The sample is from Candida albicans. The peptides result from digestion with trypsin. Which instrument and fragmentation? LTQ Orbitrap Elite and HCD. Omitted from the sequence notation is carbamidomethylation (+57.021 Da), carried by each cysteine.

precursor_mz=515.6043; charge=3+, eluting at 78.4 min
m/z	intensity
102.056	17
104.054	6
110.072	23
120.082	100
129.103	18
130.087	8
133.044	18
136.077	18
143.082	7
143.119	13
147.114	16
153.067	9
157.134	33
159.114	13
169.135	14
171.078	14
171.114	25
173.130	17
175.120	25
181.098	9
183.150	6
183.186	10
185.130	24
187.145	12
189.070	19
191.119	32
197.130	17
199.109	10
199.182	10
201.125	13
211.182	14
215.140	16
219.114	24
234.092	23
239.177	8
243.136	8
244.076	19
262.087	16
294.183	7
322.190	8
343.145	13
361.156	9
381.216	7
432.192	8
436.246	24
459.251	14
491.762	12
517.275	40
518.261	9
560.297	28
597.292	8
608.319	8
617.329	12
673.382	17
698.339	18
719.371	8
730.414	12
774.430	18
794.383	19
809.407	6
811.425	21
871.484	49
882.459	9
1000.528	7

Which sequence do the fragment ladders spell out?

Precursor m/z = 515.6043, charge = 3+, neutral mass = 1543.791 Da.

y-ion ladder, read starting at the C-terminus, from H2O plus a proton (19.018):
y1 175.120: +156.102 = R
y2 322.190: +147.070 = F
y3 459.251: +137.061 = H
y4 560.297: +101.046 = T
y5 673.382: +113.085 = L/I
y6 774.430: +101.048 = T
y7 871.484: +97.054 = P
y8 1000.528: +129.044 = E
Gap from the last y ion to MH+: 544.27 = residues left unassigned

Here is the b series, read from the N-terminus and starting from a proton (1.007):
b2 262.087: +261.080 = a gap, perhaps C(+57.02) + T, or M(+15.99) + N
b3 361.156: +99.069 = V
b4 432.192: +71.036 = A

Across the two ladders, b 432.192 to the complement of y 1000.528: 113.09 = L/I

The steps fix [gap 261.080]VALEPTLTHFR, where a mass stands for residues that they leave open. Read L as L or I.

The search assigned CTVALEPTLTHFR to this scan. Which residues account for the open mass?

The gap of 261.080 is C(+57.02)T, calculated 261.078.
Whole peptide: calculated 1543.782 Da, measured 1543.791.

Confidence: near certain, 99%
Identified fragments:
102.056 imm(E)
110.072 imm(H)
120.082 imm(F)
133.044 a(1)
175.120 y(1)
234.092 a(2)
244.076 b(2)-H2O
262.087 b(2)
322.190 y(2)
343.145 b(3)-H2O
361.156 b(3)
432.192 b(4)
436.246 y(7)++
459.251 y(3)
491.762 y(8)-H2O++
560.297 y(4)
673.382 y(5)
774.430 y(6)
871.484 y(7)
1000.528 y(8)
Probable second peptide in the scan: FALTTDSFK, charge 2, m/z 515.27; its peaks: y(1) 147.114, b(2) 219.114, y(2) 294.183, y(3) 381.216, y(5) 597.292, y(6) 698.339, y(7) 811.425, y(8) 882.459